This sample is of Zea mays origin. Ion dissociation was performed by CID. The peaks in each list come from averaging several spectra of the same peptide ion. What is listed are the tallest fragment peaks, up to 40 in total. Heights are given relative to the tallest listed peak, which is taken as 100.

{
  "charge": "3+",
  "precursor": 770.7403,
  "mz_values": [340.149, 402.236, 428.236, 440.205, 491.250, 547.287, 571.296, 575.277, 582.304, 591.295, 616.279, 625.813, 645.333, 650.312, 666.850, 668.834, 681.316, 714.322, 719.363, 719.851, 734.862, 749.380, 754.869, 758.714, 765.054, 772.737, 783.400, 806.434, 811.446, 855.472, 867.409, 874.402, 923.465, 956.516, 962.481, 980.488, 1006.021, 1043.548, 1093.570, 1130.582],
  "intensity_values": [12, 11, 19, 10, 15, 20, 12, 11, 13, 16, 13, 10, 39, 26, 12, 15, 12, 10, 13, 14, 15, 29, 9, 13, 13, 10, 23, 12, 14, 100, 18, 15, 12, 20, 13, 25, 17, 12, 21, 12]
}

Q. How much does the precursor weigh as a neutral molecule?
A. Neutral mass = 3 × (m/z − 1.00728) = 2309.199 Da.

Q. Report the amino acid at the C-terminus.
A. Residue: arginine (R).

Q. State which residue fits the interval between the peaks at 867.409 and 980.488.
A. A residue mass of 113.084, that of leucine or isoleucine (L/I), matches the observed gap of 113.079.

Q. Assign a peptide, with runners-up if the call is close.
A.
1) AHVELMWLLSSSTPIGWLNR (near certain, 99%)

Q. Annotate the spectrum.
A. y3 at 402.24 | y5 at 645.33 | y7 at 855.47 | y7²⁺ at 428.24 | y8 at 956.52 | y9 at 1043.55 | y10 at 1130.58 | b6 at 681.32 | b7 at 867.41 | b8 at 980.49 | b9 at 1093.57 | b9²⁺ at 547.29 | y4-NH3 at 571.30 | y14-H2O²⁺ at 806.43 | b8-H2O at 962.48 | b12-H2O²⁺ at 668.83 | b13-H2O²⁺ at 719.36 | precursor-NH3³⁺ at 765.05

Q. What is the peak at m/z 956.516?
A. Ion: y8. m/z: 956.516. Corresponds to the last 8 residues (TPIGWLNR), charge 1+.

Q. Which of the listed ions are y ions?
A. y3, y5, y7, y8, y9 and y10.

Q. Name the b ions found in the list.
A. b6, b7, b8 and b9.